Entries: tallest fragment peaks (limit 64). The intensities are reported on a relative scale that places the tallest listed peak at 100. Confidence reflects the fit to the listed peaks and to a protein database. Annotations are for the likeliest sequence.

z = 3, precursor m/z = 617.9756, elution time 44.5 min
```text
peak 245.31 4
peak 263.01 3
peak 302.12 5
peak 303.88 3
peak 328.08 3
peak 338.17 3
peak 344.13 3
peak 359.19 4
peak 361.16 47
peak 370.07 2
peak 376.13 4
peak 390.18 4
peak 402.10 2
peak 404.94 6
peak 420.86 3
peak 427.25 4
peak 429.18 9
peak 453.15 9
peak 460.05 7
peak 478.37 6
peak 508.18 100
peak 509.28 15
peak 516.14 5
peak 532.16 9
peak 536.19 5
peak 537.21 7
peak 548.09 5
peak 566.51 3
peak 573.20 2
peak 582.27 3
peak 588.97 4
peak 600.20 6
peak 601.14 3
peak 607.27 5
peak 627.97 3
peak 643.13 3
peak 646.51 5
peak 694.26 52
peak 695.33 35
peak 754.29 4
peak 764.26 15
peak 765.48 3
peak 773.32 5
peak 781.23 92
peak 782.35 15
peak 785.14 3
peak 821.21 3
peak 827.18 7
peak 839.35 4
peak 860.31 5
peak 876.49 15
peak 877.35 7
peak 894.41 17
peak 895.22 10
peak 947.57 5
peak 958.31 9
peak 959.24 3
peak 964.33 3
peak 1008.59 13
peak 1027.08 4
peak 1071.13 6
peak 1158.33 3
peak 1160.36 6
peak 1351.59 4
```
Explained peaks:
m/z 361.16: y2+
m/z 508.18: y3+
m/z 694.26: y4+
m/z 781.23: y5+
m/z 894.41: y6+
m/z 370.07: b3+
m/z 958.31: b8+
m/z 839.35: b13++
m/z 344.13: y2-NH3+
m/z 764.26: y5-NH3+
m/z 537.21: b5-NH3+
m/z 876.49: y6-H2O+ or y13++
m/z 509.28: y3+ 13C
m/z 782.35: y5+ 13C
m/z 895.22: y6+ 13C
m/z 959.24: b8+ 13C
Plausible peptides: {"VNRPSSWMLSWFWR": "99%"}
Molecular formula: C88H122N24O19S
Intensity explained: 61%
Source protein: Cyclic nucleotide-gated channel beta-1 (Cngb1, E1AZ71)
Neutral mass: 1850.905 Da
Stretches of unproven order: V1-R3, P4-M8

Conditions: Sample origin: Mus musculus. Enzyme: trypsin. Mass spectrometer: LTQ Orbitrap Velos. Fragment masses are of low resolution, good to about 0.5 m/z.